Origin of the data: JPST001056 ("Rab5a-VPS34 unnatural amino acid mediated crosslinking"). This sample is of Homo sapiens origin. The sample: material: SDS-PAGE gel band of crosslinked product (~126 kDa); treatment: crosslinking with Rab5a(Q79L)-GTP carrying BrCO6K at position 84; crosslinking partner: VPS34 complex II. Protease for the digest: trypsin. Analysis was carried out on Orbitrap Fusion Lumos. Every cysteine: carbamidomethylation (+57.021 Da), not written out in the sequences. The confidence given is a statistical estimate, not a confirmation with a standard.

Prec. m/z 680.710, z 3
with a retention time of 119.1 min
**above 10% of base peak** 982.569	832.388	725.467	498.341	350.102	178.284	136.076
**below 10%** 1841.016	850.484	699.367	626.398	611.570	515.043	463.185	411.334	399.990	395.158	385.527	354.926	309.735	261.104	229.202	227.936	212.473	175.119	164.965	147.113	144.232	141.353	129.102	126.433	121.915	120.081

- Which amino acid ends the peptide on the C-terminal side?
  Residue: arginine (R).

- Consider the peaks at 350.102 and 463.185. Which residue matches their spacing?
  Observed difference: 113.083. Matching residue: leucine or isoleucine (L/I). Residue mass: 113.084.

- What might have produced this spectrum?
  DSM(ox)LLQQLLEQVQPLIR (near certain, 99%)

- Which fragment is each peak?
  175.12 is y1, 350.10 is b3, 463.19 is b4, 498.34 is y4, 626.40 is y5, 725.47 is y6, 832.39 is b7, 982.57 is y8